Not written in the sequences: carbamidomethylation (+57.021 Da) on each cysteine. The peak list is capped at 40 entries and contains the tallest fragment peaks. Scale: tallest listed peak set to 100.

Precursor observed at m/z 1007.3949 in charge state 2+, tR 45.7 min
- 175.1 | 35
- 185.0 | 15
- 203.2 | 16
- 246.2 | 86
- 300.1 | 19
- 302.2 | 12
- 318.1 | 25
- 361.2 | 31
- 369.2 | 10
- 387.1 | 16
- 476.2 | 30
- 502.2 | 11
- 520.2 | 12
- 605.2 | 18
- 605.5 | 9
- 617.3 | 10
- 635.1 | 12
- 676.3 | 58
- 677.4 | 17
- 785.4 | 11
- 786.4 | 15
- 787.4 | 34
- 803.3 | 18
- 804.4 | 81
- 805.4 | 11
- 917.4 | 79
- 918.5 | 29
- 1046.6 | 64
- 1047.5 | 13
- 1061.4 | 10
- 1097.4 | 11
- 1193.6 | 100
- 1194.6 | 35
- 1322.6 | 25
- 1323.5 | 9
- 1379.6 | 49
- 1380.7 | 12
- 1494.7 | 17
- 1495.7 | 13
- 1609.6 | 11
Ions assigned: y2 at 246.2, y3 at 361.2, y4 at 476.2, y5 at 605.2, y6 at 676.3, y7 at 804.4, y8 at 917.4, y9 at 1046.6, y10 at 1193.6, y11 at 1322.6, y12 at 1379.6, y13 at 1494.7, y14 at 1609.6, b2 at 203.2, b3 at 318.1, b5 at 520.2, b6 at 635.1, b10 at 1097.4, y7-18 at 786.4, y7-17 at 787.4, b2-18 at 185.0, b3-18 at 300.1, b4-18 at 387.1, b5-18 at 502.2, b6-18 at 617.3, b8-18 at 803.3, y1 or a2 at 175.1, y6 13C at 677.4, y8 13C at 918.5, y9 13C at 1047.5, y10 13C at 1194.6, y11 13C at 1323.5, y12 13C at 1380.7, y13 13C at 1495.7
Assignment: DSDSDDGEFEIQAEDDAR
Confidence in the match: confident, 99%
Molecular formula: C79H116N22O40
Theoretical neutral mass: 2012.7719 Da
Bond coverage: 15 of 17
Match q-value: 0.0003
Protein match: ATP-dependent RNA helicase DDX54 (Ddx54, Q8K4L0)
Position in protein: 37-54

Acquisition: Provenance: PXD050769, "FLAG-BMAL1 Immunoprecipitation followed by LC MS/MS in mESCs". organism=Mus musculus. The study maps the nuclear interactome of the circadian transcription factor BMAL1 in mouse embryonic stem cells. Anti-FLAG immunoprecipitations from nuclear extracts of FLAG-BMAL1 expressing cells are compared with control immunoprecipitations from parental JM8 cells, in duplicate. Peptides were produced with trypsin as the protease. Mass spectrometer LTQ Orbitrap, fragmentation HCD. Expect fragment mass errors of up to 0.5 m/z.